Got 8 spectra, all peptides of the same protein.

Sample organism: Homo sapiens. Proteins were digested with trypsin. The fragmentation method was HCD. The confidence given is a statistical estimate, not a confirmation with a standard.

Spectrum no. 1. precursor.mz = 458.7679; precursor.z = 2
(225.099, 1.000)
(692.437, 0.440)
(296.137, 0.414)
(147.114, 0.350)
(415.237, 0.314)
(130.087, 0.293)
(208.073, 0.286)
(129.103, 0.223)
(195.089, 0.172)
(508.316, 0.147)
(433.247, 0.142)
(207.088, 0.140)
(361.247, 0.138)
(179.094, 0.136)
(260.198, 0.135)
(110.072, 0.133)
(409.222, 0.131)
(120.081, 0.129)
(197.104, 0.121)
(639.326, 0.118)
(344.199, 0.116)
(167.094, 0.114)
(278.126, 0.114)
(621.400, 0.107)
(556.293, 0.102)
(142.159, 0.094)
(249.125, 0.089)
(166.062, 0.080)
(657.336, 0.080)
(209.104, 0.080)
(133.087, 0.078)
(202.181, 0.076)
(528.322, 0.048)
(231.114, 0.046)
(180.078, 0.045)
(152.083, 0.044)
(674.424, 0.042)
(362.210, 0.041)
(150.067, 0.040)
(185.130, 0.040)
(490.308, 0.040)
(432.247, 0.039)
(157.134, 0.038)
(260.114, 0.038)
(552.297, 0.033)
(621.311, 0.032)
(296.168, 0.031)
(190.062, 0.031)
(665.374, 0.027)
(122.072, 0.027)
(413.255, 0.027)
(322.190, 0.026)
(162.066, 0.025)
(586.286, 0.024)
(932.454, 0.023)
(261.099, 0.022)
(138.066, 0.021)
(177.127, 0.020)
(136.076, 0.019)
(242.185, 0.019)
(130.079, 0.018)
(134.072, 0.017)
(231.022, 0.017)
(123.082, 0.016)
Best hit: SHAIFTIK (confidence 0.99)
Peak annotations: Imm-H 110.072, Imm-F 120.081, y1-H2O 129.103, y1-NH3 130.087, y1 147.114, internal AI-CO 157.134, internal AI 185.130, a2 197.104, b2-H2O 207.088, internal HA 209.104, b2 225.099, internal FT-H2O 231.114, y2-H2O 242.185, internal FT 249.125, y2 260.198, b3-H2O 278.126, b3 296.137, internal HAI 322.190, internal IFT-H2O 344.199, y3 361.247, internal IFT 362.210, b4 409.222, internal AIFT 433.247, y4-H2O 490.308, y4 508.316, b5 556.293, y5 621.400, b6-H2O 639.326, b6 657.336, y6-H2O 674.424, y6 692.437

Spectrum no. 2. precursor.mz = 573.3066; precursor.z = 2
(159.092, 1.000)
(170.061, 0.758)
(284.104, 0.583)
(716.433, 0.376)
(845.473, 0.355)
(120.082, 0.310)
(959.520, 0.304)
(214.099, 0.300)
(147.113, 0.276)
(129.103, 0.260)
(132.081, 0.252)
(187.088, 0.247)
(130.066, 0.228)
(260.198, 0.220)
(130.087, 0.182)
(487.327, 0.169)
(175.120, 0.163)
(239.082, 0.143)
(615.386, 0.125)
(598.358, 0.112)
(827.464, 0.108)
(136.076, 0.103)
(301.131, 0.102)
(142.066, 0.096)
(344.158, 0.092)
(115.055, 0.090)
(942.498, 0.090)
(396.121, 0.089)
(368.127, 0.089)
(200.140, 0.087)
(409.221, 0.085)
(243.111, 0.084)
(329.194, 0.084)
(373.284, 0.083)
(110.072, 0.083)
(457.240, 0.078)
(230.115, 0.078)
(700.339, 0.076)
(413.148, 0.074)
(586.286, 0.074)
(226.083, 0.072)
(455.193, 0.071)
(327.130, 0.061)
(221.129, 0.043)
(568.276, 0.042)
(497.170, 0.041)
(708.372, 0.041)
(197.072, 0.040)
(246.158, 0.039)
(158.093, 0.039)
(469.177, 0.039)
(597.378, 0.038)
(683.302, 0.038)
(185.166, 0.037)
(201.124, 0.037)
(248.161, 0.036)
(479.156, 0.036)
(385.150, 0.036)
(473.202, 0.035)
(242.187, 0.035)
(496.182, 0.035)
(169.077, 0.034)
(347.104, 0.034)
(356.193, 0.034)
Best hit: WNETQNILK (confidence 0.90)
Peak annotations: y1-H2O 129.103, y1-NH3 130.087, y1 147.113, Imm-W 159.092, internal TQ 230.115, y2-H2O 242.187, internal QN 243.111, y2 260.198, b2-NH3 284.104, b2 301.131, internal TQN 344.158, internal QNI 356.193, y3 373.284, b3-NH3 413.148, internal TQNI 457.240, internal NETQ 473.202, y4 487.327, y5-NH3 598.358, y5 615.386, y6 716.433, y7-H2O 827.464, y7 845.473, y8-NH3 942.498, y8 959.520

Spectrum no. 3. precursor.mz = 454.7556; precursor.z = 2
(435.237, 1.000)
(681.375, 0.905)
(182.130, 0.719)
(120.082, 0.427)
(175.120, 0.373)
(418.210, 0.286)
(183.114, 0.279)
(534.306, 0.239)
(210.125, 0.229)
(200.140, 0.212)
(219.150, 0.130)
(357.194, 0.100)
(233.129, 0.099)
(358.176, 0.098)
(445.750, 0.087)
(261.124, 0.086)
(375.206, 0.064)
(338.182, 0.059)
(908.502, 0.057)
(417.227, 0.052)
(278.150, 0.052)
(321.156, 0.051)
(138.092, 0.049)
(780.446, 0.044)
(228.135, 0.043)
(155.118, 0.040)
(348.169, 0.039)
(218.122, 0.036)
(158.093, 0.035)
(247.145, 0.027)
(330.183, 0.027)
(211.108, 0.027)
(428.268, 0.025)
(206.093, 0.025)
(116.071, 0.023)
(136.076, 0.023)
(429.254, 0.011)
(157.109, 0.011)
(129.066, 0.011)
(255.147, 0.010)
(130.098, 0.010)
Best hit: QVFVPYR (confidence 0.99)
Peak annotations: Imm-F 120.082, Imm-Y 136.076, y1-H2O 157.109, y1-NH3 158.093, y1 175.120, a2 200.140, b2-H2O 210.125, b2-NH3 211.108, internal VF-CO 219.150, b2 228.135, internal PY-CO 233.129, internal VF 247.145, internal PY 261.124, y2-NH3 321.156, y2 338.182, b3-H2O 357.194, b3-NH3 358.176, b3 375.206, y3-H2O 417.227, y3-NH3 418.210, y3 435.237, p-H2O^2+ 445.750, y4 534.306, y5 681.375, y6 780.446, p 908.502

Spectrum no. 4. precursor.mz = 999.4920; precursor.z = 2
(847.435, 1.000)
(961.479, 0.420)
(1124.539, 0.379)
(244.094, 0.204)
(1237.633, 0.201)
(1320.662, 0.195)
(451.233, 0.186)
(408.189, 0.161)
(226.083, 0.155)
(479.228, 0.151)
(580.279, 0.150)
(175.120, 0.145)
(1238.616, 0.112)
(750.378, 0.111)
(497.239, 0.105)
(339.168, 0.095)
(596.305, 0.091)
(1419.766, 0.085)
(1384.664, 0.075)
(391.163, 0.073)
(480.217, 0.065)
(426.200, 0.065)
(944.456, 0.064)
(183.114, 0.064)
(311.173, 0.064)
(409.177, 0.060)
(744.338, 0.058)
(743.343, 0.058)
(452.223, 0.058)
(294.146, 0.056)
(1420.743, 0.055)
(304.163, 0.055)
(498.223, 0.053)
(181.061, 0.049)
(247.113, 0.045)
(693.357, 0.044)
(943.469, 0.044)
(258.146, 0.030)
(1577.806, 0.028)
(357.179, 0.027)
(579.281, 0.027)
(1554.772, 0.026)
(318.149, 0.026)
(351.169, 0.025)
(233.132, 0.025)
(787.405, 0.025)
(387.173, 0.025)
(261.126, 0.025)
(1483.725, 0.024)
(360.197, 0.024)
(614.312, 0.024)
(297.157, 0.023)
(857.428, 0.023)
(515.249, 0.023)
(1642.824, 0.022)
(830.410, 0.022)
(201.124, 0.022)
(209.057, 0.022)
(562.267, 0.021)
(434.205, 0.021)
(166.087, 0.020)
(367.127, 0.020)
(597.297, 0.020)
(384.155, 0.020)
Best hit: ENLSAVM[+15.9949]LYNPGLEFER (confidence 0.99)
Peak annotations: y1 175.120, internal LS-H2O 183.114, internal LS 201.124, b2-H2O 226.083, internal M[+15.9949]L-CO 233.132, b2 244.094, internal VM[+15.9949] 247.113, internal SAV 258.146, internal M[+15.9949]L 261.126, y2 304.163, internal AVM[+15.9949] 318.149, b3-H2O 339.168, b3 357.179, internal VM[+15.9949]L 360.197, b4-H2O 426.200, y3-NH3 434.205, y3 451.233, b5-H2O 497.239, b5-NH3 498.223, b5 515.249, y4-H2O 562.267, y4 580.279, b6-H2O 596.305, b6-NH3 597.297, b6 614.312, y5 693.357, b7-H2O 743.343, y6 750.378, y7-NH3 830.410, y7 847.435, y8-H2O 943.469, y8-NH3 944.456, y8 961.479, y9 1124.539, y10 1237.633, y11-CH4SO 1320.662, y11 1384.664, y12 1483.725, y13 1554.772, y14-CH4SO 1577.806

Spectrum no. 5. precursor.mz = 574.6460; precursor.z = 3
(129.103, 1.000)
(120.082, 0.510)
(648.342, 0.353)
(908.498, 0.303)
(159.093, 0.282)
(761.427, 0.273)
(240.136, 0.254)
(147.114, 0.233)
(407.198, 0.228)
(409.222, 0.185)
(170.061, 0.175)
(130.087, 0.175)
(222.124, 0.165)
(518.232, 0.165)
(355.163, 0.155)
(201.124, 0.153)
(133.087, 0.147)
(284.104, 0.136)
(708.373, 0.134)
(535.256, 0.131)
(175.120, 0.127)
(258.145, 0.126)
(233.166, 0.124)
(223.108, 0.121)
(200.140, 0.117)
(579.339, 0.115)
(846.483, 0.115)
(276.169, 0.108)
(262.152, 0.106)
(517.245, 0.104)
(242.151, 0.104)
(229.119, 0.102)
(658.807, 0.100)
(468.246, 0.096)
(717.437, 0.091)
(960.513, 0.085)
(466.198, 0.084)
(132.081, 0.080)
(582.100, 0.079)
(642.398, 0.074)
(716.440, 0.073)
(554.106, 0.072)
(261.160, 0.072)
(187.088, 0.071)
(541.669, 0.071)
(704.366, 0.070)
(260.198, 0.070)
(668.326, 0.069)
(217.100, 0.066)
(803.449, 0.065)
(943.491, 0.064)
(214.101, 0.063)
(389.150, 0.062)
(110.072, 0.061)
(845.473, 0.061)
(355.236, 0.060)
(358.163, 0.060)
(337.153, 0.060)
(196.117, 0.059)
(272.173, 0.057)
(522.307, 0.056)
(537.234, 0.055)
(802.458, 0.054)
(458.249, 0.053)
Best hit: EKDLEAKFIIQMEK (confidence 0.99)
Peak annotations: Imm-F 120.082, y1-H2O 129.103, y1-NH3 130.087, y1 147.114, b3^2+ 187.088, b2-H2O 240.136, b2 258.145, b3-H2O 355.163, internal IIQ 355.236, internal DLE 358.163, internal QME 389.150, y3 407.198, b4-H2O 468.246, y4-H2O 517.245, y4-NH3 518.232, y4 535.256, y5 648.342, b6-H2O 668.326, y6 761.427, y7 908.498, b8-H2O 943.491

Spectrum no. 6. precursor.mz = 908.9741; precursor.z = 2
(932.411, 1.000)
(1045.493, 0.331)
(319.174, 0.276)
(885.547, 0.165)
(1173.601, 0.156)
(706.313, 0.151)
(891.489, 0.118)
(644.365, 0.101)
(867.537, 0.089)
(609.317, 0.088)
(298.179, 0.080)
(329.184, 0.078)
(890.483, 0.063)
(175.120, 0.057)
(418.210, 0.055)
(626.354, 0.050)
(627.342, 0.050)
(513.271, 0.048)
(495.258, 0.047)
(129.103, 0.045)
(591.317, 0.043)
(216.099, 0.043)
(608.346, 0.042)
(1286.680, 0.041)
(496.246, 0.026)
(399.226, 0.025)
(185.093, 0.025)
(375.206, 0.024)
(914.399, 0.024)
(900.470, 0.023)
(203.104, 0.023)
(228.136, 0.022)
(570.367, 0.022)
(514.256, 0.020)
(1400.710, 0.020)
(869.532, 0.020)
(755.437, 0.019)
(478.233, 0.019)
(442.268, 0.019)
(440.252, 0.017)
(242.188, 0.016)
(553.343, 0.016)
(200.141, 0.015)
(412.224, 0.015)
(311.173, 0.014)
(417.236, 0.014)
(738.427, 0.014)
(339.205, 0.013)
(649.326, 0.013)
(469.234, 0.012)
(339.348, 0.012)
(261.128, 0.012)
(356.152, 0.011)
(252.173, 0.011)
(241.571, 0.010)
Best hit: TTITNLKIPEGGTGDSGR (confidence 0.99)
Peak annotations: y1 175.120, b2-H2O 185.093, internal NL-CO 200.141, b2 203.104, internal TN 216.099, internal NL 228.136, internal LK 242.188, b3-H2O 298.179, internal ITN-H2O 311.173, y3 319.174, internal ITN 329.184, b4-H2O 399.226, b4 417.236, internal ITNL 442.268, b5-H2O 513.271, b5-NH3 514.256, b6-H2O 626.354, b6-NH3 627.342, b6 644.365, y8 706.313, b7-NH3 755.437, b8-H2O 867.537, b8 885.547, p-NH3^2+ 900.470, y10-H2O 914.399, y10 932.411, y11 1045.493, y12 1173.601, y13 1286.680, y14 1400.710

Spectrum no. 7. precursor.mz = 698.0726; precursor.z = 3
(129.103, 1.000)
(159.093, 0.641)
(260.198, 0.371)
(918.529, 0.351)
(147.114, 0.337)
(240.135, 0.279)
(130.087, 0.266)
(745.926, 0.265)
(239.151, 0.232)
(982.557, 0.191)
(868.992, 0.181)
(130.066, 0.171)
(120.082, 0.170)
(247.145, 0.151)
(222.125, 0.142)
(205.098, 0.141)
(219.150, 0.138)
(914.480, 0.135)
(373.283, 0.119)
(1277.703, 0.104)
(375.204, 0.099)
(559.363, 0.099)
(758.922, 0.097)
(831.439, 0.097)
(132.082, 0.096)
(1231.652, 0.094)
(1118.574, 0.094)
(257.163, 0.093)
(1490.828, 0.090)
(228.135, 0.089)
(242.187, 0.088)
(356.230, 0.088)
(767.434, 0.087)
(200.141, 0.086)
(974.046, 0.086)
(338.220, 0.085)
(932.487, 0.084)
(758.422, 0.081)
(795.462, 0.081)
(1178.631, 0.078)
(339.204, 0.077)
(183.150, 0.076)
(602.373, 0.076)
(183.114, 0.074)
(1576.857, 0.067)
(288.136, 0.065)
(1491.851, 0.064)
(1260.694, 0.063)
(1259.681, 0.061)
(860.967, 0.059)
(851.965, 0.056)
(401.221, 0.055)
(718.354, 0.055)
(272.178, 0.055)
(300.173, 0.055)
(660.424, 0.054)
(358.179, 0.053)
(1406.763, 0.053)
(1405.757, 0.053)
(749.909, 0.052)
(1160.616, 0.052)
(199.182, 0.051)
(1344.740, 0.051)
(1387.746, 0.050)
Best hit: KQVFVPYRDSVLTWLLK (confidence 0.99)
Peak annotations: Imm-F 120.082, y1-H2O 129.103, y1-NH3 130.087, y1 147.114, Imm-W 159.093, internal QV-CO 200.141, internal VF-CO 219.150, internal QV 228.135, b2-H2O 239.151, b2-NH3 240.135, y2-H2O 242.187, internal VF 247.145, b2 257.163, y2 260.198, internal WL-CO 272.178, internal TW 288.136, internal WL 300.173, b3-H2O 338.220, b3-NH3 339.204, b3 356.230, y3 373.283, internal QVF 375.204, internal LTW 401.221, y4 559.363, b5 602.373, internal PYRDSV 718.354, y12^2+ 745.926, b13-H2O^2+ 758.422, b13-NH3^2+ 758.922, b13^2+ 767.434, y13^2+ 795.462, b14-NH3^2+ 851.965, y14^2+ 868.992, y15^2+ 918.529, y16-NH3^2+ 974.046, y16^2+ 982.557

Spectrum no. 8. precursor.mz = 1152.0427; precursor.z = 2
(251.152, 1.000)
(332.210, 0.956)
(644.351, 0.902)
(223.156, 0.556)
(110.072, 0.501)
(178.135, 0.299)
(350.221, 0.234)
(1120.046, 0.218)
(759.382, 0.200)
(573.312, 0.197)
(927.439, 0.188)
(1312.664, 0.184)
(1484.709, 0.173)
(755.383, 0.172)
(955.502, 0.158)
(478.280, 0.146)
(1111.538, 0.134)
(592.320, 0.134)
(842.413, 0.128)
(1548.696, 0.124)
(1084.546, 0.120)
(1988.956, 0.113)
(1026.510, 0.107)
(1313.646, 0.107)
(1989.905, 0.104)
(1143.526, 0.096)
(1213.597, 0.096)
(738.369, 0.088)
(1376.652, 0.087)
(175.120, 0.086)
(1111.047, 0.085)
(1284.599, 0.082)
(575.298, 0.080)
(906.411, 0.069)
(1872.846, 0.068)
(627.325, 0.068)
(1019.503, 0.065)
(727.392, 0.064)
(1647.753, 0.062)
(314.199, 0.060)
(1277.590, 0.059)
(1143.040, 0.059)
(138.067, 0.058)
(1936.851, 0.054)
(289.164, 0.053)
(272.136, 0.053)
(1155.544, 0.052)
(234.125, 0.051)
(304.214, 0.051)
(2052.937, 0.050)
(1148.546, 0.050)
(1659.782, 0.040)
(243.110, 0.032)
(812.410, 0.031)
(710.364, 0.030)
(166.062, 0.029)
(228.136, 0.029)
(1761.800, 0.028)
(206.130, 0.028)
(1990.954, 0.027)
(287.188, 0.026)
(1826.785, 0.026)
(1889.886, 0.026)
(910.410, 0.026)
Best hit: HLVQNYGDVEELM[+15.9949]DAGNINR (confidence 0.99)
Peak annotations: Imm-H 110.072, y1 175.120, a2 223.156, internal VQ 228.136, internal QN 243.110, b2 251.152, y2-NH3 272.136, y2 289.164, b3-H2O 332.210, b3 350.221, b4 478.280, y5 573.312, b5-NH3 575.298, b5 592.320, y6-NH3 627.325, y6 644.351, a6 727.392, b6-NH3 738.369, b6 755.383, y7 759.382, b7 812.410, y8-CH4SO 842.413, y8 906.411, b8-NH3 910.410, b8 927.439, y9-CH4SO 955.502, y9 1019.503, b9 1026.510, y10-CH4SO 1084.546, p-CH4SO^2+ 1120.046, p-H2O^2+ 1143.040, p-NH3^2+ 1143.526, y10 1148.546, b10 1155.544, y11 1277.590, b11 1284.599, y12-CH4SO 1312.664, y12 1376.652, y14-CH4SO 1484.709, y14 1548.696, y17-NH3 1936.851, y18 2052.937

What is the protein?
Kinesin-like protein KIF16B (KIF16B, Q96L93).

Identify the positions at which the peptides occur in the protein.
EKDLEAKFIIQMEK (17-30), TTITNLKIPEGGTGDSGR (33-50), HLVQNYGDVEELMDAGNINR (190-209), SHAIFTIK (223-230), KQVFVPYRDSVLTWLLK (304-320), QVFVPYR (305-311), WNETQNILK (426-434), ENLSAVMLYNPGLEFER (584-600).

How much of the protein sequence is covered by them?
Of the 1317 residues in the protein, the peptides cover 103, or 8%.